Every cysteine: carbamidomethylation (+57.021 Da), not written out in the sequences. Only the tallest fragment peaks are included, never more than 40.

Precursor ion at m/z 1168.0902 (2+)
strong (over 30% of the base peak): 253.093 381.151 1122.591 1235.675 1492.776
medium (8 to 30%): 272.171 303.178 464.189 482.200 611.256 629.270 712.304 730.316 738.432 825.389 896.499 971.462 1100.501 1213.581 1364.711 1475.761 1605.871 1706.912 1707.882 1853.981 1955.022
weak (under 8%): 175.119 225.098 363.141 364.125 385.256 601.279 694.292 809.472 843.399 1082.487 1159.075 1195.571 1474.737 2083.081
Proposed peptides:
1. DHQTFTIQELPESAPAGQLPR: 99%
Modified residues: none; Formula: C102H159N29O34; Theoretical neutral mass: 2334.1604 Da; Matched intensity: 95%; Protein match: DNA replication licensing factor MCM3 (mcm-3, Q9XVR7); Position in protein: 200-220; Organism: Caenorhabditis elegans; Residues the ladder does not order: D1-H2, P11-E12, P15-Q18
Interpreted peaks:
| m/z | ion |
|---|---|
| 175.12 | y1 |
| 225.10 | a2 |
| 253.09 | b2 |
| 272.17 | y2 |
| 363.14 | b3-H2O |
| 364.13 | b3-NH3 |
| 381.15 | b3 |
| 385.26 | y3 |
| 464.19 | b4-H2O |
| 482.20 | b4 |
| 611.26 | b5-H2O |
| 629.27 | b5 |
| 712.30 | b6-H2O |
| 730.32 | b6 |
| 738.43 | y7 |
| 809.47 | y8 |
| 825.39 | b7-H2O |
| 843.40 | b7 |
| 896.50 | y9 |
| 971.46 | b8 |
| 1082.49 | b9-H2O |
| 1100.50 | b9 |
| 1122.59 | y11 |
| 1159.08 | parent-H2O++ |
| 1195.57 | b10-H2O |
| 1213.58 | b10 |
| 1235.68 | y12 |
| 1364.71 | y13 |
| 1475.76 | y14-NH3 |
| 1492.78 | y14 |
| 1605.87 | y15 |
| 1706.91 | y16 |
| 1853.98 | y17 |
| 1955.02 | y18 |
| 2083.08 | y19 |

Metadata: Organisms in this study: Caenorhabditis elegans and Homo sapiens. The peptides result from digestion with trypsin. Spectra were acquired by HCD fragmentation; the instrument was Q Exactive HF.